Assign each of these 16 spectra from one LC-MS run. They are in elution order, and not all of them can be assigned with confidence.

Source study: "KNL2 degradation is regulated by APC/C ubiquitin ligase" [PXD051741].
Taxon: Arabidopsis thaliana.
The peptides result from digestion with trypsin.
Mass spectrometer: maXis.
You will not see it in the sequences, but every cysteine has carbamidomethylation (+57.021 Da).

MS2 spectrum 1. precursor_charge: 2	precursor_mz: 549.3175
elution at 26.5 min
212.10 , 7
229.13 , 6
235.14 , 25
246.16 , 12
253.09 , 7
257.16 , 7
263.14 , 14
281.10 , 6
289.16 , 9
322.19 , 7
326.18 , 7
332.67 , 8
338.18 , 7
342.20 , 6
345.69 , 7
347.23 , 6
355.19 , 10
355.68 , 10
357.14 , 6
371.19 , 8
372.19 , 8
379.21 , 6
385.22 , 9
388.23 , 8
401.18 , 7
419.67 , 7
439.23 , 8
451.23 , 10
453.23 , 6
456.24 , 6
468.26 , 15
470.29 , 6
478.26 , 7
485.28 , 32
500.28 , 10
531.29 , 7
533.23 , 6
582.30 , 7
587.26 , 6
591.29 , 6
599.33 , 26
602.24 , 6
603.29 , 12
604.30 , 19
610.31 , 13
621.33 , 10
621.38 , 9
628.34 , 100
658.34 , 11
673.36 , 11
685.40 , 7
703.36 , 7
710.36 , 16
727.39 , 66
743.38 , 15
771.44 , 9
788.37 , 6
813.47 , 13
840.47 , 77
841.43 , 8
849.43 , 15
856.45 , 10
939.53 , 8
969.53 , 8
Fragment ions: 289.16: y2 +NR, 531.29: y4 +IE, 628.34: y5 +P, 743.38: y6 +D, 372.19: y6^2, 856.45: y7 +I, 969.53: y8 +L, 470.29: b4, 401.18: y3-NH3, 342.20: internal LID
Rank 1: KLIDPIENR
How sure: high
Formula: C48H84N14O15; Precursor mass error: -3.3 ppm; Bonds covered: 6 of 8; Protein: Heat shock 70 kDa protein 16 (HSP70-16, Q9SAB1); Organism: Arabidopsis thaliana; Order not fixed by the main ion series: I6-E7, N8-R9

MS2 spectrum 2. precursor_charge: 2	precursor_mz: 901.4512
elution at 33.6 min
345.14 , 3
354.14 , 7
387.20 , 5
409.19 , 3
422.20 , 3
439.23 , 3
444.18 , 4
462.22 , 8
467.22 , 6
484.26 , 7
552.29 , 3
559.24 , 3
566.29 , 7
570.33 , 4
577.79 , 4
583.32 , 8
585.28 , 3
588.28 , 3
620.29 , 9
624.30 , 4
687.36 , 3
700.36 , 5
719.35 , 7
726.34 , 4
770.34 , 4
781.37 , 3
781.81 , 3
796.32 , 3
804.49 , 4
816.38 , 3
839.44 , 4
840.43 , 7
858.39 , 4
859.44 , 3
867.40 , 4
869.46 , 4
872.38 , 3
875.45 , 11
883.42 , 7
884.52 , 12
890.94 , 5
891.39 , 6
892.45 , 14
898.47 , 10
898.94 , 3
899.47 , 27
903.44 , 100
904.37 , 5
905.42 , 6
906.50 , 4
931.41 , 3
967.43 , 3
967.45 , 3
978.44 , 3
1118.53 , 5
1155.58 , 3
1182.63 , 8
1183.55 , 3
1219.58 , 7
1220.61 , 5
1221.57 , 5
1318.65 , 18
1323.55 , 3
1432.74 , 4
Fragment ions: 462.22: y4, 620.29: y6 +SA, 719.35: y7 +V, 875.45: y9 +GV, 1118.53: y11 +DQ, 1219.58: y12 +T, 1318.65: y13 +V, 484.26: b5, 583.32: b6 +V, 1182.63: b12, 354.14: b4-NH3, 467.22: b5-NH3, 566.29: b6-NH3, 781.37: b8-H2O, 967.45: b10-NH3, 892.45: parent-H2O^2, 345.14: internal TDQ
Rank 1: QANGIVTDQGVVSADAEK
How sure: fairly high
Formula: C74H124N22O30; Precursor mass error: +1.4 ppm; Bonds covered: 7 of 17; Order not fixed by the main ion series: Q1-I5, D8-Q9, G10-V11, S13-A14, D15-K18
Probable second peptide in the scan: LEGDDEDVDEVSNPDR, charge 2, m/z 902.38; its peaks: 387.20: y3, 588.28: y5, 816.38: y7, 931.41: y8

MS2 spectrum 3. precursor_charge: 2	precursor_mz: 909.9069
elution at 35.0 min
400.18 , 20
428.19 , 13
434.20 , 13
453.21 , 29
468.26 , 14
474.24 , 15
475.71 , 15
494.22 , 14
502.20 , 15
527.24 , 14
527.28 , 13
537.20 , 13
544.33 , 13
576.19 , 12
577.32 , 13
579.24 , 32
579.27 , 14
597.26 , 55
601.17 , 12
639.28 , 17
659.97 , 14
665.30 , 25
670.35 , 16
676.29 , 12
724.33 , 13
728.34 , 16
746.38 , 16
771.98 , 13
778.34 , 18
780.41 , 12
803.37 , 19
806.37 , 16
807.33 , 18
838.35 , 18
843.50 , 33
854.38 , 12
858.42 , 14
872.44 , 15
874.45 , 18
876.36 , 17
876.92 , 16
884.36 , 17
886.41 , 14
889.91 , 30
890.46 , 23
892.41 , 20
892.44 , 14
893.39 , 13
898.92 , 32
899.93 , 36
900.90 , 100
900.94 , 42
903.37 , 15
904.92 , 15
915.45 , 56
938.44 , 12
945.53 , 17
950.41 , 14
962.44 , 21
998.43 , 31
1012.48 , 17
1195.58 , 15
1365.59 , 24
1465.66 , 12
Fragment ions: 577.32: y5, 1465.66: y13, 453.21: b4, 639.28: b6 +GE, 998.43: b9 +MVE, 803.37: y7-H2O, 724.33: y13-H2O^2, 900.90: parent-H2O^2
Rank 1: HSEVGEMVEEDESLTK
How sure: fairly high
Formula: C74H119N19O32S; Precursor mass error: +0.2 ppm; Bonds covered: 5 of 15; Order not fixed by the main ion series: H1-E3, G5-E6, M7-E9, E10-D11, E12-K16

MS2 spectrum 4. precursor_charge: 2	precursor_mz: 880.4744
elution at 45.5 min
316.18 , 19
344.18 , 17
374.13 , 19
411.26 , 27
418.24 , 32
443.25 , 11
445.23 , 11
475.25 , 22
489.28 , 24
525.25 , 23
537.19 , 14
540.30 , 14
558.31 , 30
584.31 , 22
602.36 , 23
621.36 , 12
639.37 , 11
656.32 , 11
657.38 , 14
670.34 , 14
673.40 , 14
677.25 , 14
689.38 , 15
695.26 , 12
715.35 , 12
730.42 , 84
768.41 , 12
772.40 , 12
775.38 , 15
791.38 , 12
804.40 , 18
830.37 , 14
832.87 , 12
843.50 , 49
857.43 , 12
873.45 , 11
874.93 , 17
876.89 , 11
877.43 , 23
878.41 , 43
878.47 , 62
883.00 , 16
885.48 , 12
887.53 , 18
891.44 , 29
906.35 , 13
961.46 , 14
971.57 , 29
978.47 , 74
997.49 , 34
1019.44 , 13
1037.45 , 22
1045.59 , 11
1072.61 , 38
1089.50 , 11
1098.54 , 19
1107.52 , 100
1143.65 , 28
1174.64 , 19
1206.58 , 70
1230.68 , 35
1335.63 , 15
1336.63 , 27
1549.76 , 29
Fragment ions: 887.53: y9, 1045.59: y11 +GT, 1174.64: y12 +E, 715.35: b6, 971.57: y10-NH3
Rank 1: IIETEEGTTATAALALR
How sure: low

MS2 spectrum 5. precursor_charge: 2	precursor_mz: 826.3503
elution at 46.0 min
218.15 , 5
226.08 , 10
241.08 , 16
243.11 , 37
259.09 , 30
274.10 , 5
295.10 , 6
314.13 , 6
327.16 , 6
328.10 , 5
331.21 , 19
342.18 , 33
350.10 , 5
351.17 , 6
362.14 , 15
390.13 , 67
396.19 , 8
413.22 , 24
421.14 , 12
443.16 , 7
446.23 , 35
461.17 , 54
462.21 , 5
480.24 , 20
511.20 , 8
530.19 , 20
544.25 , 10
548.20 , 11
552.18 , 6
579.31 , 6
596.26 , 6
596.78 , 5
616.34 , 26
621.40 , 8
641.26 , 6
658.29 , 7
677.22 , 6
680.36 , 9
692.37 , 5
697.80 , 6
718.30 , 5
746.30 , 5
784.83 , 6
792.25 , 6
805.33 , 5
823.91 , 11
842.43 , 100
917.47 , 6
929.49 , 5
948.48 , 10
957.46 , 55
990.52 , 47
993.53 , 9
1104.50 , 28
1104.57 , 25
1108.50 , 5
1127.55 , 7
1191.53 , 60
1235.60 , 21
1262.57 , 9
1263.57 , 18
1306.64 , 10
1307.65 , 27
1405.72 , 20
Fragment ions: 331.21: y3 +GVR, 446.23: y4 +D, 616.34: y6 +GI, 842.43: y8 +PE, 957.46: y9 +D, 1104.50: y10 +M[Oxidation], 1191.53: y11 +S, 596.26: y11^2, 1262.57: y12 +A, 259.09: b2 +[Acetyl]-SE, 390.13: b3 +M, 461.17: b4 +A, 548.20: b5 +S, 413.22: y8-NH3^2, 241.08: b2-H2O, 443.16: b4-H2O, 530.19: b5-H2O, 677.22: b6-H2O, 792.25: b7-H2O, 362.14: a3, 350.10: internal SM[Oxidation]D, 421.14: internal ASM[Oxidation]D
Rank 1: [Acetyl]-SEMASM[Oxidation]DPEGIDGVR
How sure: high
Formula: C65H106N18O28S2; Precursor mass error: -0.3 ppm; Bonds covered: 9 of 14; Order not fixed by the main ion series: S1-E2, P8-E9, G10-I11, G13-R15

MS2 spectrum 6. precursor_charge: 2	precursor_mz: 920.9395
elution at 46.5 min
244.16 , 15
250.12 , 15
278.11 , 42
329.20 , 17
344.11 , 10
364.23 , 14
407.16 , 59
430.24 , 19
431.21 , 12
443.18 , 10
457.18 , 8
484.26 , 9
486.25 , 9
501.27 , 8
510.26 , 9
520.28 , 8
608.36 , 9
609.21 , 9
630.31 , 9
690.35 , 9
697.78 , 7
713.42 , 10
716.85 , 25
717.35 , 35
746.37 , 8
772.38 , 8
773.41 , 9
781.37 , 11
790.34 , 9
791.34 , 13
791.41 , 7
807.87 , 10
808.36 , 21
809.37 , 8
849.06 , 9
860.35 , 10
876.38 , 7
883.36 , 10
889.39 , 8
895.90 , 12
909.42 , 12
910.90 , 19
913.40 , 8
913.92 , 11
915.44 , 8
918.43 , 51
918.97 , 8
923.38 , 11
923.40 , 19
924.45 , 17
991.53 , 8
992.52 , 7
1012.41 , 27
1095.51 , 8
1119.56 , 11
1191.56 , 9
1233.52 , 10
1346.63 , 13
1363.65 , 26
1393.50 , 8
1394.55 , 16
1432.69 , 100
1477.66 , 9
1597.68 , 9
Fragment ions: 520.28: y4, 746.37: y6 +PE, 1233.52: y10, 1346.63: y11 +L, 1477.66: y12 +M, 807.87: y13^2 +H, 364.23: b3 +LIH, 608.36: b5 +ML, 1095.51: b9, 791.34: b13^2, 1597.68: y13-NH3
Rank 1: LIHMLDNEEPEEMLK
How sure: fairly high
Formula: C79H129N19O27S2; Precursor mass error: -5.6 ppm; Bonds covered: 7 of 14; Order not fixed by the main ion series: D6-E9, P10-E11, E12-M13, L14-K15

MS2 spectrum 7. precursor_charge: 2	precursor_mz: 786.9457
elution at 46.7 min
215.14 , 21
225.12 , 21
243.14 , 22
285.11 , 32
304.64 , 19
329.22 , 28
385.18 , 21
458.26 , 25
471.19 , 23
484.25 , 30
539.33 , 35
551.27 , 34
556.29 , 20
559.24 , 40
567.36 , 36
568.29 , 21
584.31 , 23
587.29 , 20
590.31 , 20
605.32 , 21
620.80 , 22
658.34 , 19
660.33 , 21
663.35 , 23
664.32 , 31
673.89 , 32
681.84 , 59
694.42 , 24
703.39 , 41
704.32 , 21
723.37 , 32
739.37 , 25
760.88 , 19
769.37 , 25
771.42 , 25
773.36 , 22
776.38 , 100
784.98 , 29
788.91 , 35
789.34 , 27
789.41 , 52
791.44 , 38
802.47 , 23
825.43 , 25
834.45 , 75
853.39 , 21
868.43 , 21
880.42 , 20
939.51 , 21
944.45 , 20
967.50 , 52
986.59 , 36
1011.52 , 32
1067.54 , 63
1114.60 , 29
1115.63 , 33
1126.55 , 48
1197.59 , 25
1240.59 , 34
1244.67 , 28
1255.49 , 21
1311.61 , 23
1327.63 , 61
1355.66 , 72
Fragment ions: 703.39: y6, 802.47: y7 +V, 986.59: y9 +AI, 1115.63: y10 +E, 1244.67: y11 +E, 329.22: b3 +SKL, 458.26: b4 +E, 658.34: b6 +EA, 771.42: b7 +I, 967.50: b9-H2O, 484.25: b9-H2O^2
Rank 1: SKLEEAIVDNTLLK
How sure: fairly high
Formula: C69H121N17O24; Precursor mass error: -0.1 ppm; Bonds covered: 6 of 13; Order not fixed by the main ion series: S1-L3, D9-K14

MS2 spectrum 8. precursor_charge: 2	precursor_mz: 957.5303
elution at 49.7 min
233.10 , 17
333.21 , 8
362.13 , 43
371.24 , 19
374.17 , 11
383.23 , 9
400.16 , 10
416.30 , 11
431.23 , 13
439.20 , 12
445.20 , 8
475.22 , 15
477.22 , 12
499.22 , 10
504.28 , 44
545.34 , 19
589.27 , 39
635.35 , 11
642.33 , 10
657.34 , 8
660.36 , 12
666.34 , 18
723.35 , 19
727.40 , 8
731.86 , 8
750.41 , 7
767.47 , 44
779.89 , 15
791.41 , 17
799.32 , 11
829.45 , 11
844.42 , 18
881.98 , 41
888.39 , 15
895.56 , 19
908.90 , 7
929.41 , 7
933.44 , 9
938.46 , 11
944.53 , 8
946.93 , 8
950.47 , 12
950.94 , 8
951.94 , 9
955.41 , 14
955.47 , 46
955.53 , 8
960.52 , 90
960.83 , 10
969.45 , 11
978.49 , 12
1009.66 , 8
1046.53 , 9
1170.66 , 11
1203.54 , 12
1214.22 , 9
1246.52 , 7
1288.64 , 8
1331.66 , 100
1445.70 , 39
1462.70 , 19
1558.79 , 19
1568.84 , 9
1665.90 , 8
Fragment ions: 371.24: y3 +PVR, 767.47: y7, 895.56: y8 +K, 477.22: b4, 888.39: b8-H2O
Rank 1: MMLTVDQSLKPISVPVR
How sure: fairly high
Formula: C84H148N22O24S2; Precursor mass error: -0.9 ppm; Bonds covered: 4 of 16; Order not fixed by the main ion series: M1-T4, V5-L9, P11-V14, P15-R17

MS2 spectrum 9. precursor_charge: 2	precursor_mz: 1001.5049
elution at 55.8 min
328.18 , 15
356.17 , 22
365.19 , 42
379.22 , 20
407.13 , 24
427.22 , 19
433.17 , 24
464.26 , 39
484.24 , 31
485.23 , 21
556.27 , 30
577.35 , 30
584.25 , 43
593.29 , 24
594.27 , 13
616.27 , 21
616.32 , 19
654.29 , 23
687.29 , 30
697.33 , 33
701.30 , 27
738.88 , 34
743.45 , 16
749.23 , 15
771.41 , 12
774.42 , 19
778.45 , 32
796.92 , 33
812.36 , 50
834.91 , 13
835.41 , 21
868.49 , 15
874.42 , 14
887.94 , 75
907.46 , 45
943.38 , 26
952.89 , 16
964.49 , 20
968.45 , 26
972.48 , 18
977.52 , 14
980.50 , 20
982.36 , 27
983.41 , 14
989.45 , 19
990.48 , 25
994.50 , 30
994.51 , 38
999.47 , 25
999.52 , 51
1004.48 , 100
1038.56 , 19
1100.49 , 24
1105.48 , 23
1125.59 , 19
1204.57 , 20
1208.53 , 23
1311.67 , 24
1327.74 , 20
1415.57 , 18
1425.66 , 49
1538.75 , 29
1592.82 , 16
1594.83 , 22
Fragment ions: 584.25: y4, 697.33: y5 +L, 812.36: y6 +D, 968.45: y8 +GV, 1425.66: y12, 1538.75: y13 +L, 887.94: y15^2 +HV, 365.19: b3 +NLH, 464.26: b4 +V, 577.35: b5 +L, 774.42: b7-H2O
Rank 1: NLHVLSQLEGVDLDMYR
How sure: high
Formula: C87H140N24O28S; Precursor mass error: -1.9 ppm; Bonds covered: 8 of 16; Order not fixed by the main ion series: N1-L2, S6-E9, G10-V11, D14-R17

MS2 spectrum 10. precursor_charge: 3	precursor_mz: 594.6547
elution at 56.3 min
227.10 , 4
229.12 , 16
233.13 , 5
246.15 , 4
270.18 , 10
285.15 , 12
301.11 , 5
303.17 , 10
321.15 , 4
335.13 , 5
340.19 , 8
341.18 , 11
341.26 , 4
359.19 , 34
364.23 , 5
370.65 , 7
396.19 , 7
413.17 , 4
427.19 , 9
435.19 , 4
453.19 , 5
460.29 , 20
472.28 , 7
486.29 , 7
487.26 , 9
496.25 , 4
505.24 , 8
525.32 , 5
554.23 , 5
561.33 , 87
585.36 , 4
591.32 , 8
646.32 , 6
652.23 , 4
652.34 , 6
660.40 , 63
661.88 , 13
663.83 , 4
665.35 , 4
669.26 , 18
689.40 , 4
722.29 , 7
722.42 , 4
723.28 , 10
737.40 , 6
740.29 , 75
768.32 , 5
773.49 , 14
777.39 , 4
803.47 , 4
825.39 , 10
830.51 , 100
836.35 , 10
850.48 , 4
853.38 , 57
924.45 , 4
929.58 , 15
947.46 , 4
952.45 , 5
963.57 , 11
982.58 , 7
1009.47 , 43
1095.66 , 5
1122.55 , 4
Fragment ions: 246.15: y2 +AR, 460.29: y4 +TL, 561.33: y5 +T, 660.40: y6 +V, 773.49: y7 +L, 830.51: y8 +G, 929.58: y9 +V, 453.19: b4, 554.23: b5 +T, 669.26: b6 +D, 335.13: b6^2, 740.29: b7 +A, 370.65: b7^2, 853.38: b8 +L, 427.19: b8^2, 952.45: b9 +V, 1009.47: b10 +G, 505.24: b10^2, 1122.55: b11 +L, 652.23: b6-NH3, 722.29: b7-H2O, 836.35: b8-NH3, 825.39: a8, 924.45: a9, 270.18: internal LVG
Rank 1: NHNSTDALVGLVTTLAR
How sure: high
Formula: C75H128N24O26; Precursor mass error: -0.5 ppm; Bonds covered: 11 of 16; Order not fixed by the main ion series: N1-S4, T14-L15, A16-R17

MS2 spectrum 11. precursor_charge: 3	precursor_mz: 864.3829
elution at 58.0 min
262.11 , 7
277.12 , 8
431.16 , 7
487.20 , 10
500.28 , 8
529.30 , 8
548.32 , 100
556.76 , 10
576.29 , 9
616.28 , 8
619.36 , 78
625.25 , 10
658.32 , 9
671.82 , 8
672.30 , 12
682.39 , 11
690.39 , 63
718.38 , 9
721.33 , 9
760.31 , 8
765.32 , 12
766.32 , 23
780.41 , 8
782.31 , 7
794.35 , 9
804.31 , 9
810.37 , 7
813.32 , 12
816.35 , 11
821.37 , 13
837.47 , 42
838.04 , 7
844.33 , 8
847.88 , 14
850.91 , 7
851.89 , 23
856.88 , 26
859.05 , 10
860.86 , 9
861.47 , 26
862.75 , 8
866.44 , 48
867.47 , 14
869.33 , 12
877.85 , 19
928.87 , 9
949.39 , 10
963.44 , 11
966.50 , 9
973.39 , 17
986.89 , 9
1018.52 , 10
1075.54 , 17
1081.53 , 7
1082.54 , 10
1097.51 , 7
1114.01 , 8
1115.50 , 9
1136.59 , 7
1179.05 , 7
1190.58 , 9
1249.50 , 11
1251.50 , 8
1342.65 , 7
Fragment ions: 548.32: y4, 619.36: y5 +A, 690.39: y6 +A, 837.47: y7 +F, 966.50: y8 +E, 1081.53: y9 +D, 1342.65: y11 +FN, 671.82: y11^2, 672.30: b6, 844.33: b8 +GD, 973.39: b9 +E, 487.20: b9^2, 1249.50: b11 +FE, 625.25: b11^2, 813.32: b14^2 +FND, 877.85: b15^2 +E, 986.89: b17^2 +FA, 804.31: b14-H2O^2, 869.33: b15-NH3^2, 816.35: a8, 277.12: internal EF, 1082.54: y9+i
Rank 1: GRDVEDGDEFEFNDEFAAPLYR
How sure: fairly high
Formula: C114H159N29O41; Precursor mass error: +0.8 ppm; Bonds covered: 10 of 21; Order not fixed by the main ion series: G1-D6, G7-D8, F10-E11, F12-N13, P19-R22

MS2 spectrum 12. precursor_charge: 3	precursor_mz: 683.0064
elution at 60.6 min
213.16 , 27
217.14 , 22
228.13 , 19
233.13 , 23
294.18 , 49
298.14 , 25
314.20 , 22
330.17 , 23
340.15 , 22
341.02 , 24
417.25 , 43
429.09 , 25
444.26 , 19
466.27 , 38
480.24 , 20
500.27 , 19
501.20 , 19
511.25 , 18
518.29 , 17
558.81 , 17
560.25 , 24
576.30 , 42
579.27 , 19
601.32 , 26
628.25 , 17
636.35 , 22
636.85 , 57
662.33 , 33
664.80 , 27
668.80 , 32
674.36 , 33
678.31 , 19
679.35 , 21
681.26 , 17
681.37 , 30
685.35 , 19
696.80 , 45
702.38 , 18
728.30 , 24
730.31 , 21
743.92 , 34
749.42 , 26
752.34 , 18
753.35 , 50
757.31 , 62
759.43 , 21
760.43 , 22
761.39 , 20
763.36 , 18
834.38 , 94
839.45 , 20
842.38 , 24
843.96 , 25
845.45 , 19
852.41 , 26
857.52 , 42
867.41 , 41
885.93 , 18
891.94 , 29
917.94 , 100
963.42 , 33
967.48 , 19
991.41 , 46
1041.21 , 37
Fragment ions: 294.18: y2 +FK, 728.30: y6, 696.80: y12^2, 753.35: y13^2 +L, 867.41: y15^2 +DI, 917.94: y16^2 +T, 967.48: y17^2 +V, 213.16: b2 +IV, 314.20: b3 +T, 885.93: y16-CH4SO^2, 330.17: internal TDI
Rank 1: IVTDILGLEDHLGDM[Oxidation]DFK
How sure: fairly high
Formula: C90H143N21O31S; Precursor mass error: -0.3 ppm; Bonds covered: 7 of 17; Order not fixed by the main ion series: D4-I5, G7-L12, G13-D16, F17-K18

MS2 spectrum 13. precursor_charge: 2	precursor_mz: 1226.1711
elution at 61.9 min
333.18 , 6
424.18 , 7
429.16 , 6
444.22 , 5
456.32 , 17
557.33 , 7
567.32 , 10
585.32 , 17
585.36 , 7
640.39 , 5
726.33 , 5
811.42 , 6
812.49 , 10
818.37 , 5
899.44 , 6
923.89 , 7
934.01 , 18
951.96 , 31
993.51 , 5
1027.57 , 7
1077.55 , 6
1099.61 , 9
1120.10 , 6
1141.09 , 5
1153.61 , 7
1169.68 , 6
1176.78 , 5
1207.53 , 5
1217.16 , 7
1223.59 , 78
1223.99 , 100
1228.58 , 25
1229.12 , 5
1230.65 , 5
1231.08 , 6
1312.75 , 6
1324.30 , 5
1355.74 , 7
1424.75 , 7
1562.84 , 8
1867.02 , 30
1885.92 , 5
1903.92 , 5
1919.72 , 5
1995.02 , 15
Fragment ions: 456.32: y4, 585.36: y5 +E, 812.49: y8 +GGI, 1027.57: y10 +SQ, 1312.75: y13 +TLA, 1867.02: y18, 934.01: y18^2, 1120.10: y22^2, 585.32: b6, 811.42: b8 +PE, 1424.75: b14, 567.32: b6-H2O, 993.51: b10-H2O, 1223.59: b12-NH3, 1217.16: parent-H2O^2
Rank 1: IVSEGVPESIQTLASQGGIEPLVK
How sure: fairly high
Formula: C108H183N27O37; Precursor mass error: +0.3 ppm; Bonds covered: 8 of 23; Order not fixed by the main ion series: I1-V2, S3-V6, P7-E8, S9-Q11, T12-A14, S15-Q16, G17-I19, P21-K24

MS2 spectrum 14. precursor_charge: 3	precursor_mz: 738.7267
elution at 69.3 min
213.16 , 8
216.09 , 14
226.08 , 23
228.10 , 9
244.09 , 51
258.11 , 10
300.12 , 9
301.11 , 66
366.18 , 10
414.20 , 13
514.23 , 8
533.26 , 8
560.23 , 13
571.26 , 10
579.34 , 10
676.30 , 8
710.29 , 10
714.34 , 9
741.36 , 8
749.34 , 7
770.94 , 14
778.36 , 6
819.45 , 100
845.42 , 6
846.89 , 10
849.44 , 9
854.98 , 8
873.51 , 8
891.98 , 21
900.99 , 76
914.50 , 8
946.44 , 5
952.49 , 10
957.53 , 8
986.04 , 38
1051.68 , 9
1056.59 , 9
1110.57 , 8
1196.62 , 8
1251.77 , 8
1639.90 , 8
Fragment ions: 1251.77: y11, 770.94: y14^2 +SSD, 819.45: y15^2 +P, 900.99: y16^2 +Y, 957.53: y17^2 +I, 986.04: y18^2 +G, 244.09: b2 +NE, 301.11: b3 +G, 414.20: b4 +I, 891.98: y16-H2O^2, 226.08: b2-H2O, 560.23: b5-NH3, 213.16: internal LV, 366.18: internal LDH
Rank 1: NEGIYPSSDSLTLLLDHLVK
How sure: fairly high
Formula: C99H160N24O33; Precursor mass error: +0.1 ppm; Bonds covered: 6 of 19; Order not fixed by the main ion series: N1-E2, S7-D9, S10-K20

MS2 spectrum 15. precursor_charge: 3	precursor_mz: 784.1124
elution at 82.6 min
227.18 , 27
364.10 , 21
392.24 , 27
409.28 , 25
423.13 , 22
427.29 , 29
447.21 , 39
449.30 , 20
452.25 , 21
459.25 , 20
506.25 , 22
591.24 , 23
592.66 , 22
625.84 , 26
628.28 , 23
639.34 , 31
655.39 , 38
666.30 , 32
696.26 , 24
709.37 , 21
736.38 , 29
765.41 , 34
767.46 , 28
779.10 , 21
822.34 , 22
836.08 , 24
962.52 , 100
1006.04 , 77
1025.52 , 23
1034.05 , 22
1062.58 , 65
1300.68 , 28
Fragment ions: 666.30: y5, 1300.68: y11, 962.52: y18^2, 1006.04: y19^2 +S, 1062.58: y20^2 +L, 227.18: b2 +LL, 427.29: b4 +LS, 409.28: b4-H2O
Rank 1: LLLSPTALAGIVTLLHACLDMK
How sure: low

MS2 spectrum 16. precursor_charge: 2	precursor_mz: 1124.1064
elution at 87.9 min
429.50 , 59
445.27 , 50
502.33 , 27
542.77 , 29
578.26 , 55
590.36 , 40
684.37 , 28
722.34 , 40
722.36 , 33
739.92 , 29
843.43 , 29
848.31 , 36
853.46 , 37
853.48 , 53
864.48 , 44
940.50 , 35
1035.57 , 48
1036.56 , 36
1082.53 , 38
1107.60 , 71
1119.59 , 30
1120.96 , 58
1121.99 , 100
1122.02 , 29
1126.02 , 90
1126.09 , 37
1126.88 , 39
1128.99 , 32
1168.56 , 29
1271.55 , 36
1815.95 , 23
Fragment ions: 502.33: y4, 864.48: y8, 1107.60: y11 +GSV, 853.48: b8, 940.50: b9 +S, 722.36: b7-H2O, 1035.57: b10-H2O
Rank 1: [Acetyl]-ASPLESLLSISGSVSTSSTLIR
How sure: low